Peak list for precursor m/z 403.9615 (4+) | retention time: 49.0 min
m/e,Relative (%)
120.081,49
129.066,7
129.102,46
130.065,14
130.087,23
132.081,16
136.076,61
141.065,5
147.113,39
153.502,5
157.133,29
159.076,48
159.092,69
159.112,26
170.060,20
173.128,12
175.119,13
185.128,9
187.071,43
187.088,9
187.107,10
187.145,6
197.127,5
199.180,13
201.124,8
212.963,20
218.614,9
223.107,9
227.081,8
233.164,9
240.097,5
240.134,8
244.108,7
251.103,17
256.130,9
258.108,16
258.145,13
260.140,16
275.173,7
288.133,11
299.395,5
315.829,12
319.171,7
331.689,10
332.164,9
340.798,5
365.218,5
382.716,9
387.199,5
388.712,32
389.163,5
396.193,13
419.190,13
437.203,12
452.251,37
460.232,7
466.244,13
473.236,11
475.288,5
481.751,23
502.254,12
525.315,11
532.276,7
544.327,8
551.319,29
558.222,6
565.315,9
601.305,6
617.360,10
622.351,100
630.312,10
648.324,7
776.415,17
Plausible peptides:
1. YSVSITWGGHHIQK | near certain
Modifications: none
Molecular formula: C74H109N21O20
Monoisotopic mass: 1611.8158 Da
Mass error: +0.7 ppm
Intensity explained: 35%
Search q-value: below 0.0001
Protein's organism: Bos taurus
Labelled peaks: y1+ at 147.113; y2+ at 275.173; y4+ at 525.315; y5++ at 331.689; y7+ at 776.415; y7++ at 388.712; y8++ at 481.751; y9++ at 532.276; b2+ at 251.103; b4+ at 437.203; y1-H2O+ at 129.102; y1-NH3+ at 130.087; y2-NH3+ at 258.145; y8-NH3++ at 473.236; b3-H2O+ at 332.164; b4-H2O+ at 419.190; a2+ at 223.107; imm Y at 136.076; imm W at 159.092

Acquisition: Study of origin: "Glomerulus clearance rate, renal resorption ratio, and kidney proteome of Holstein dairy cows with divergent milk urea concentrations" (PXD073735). The biological source of the sample is Bos taurus. Sample details: strain: German Holstein; material: kidney cortex and medulla; medium: total mixed ration, 15% crude protein. Proteolysis was carried out with trypsin. The mass spectrometer was Q Exactive HF.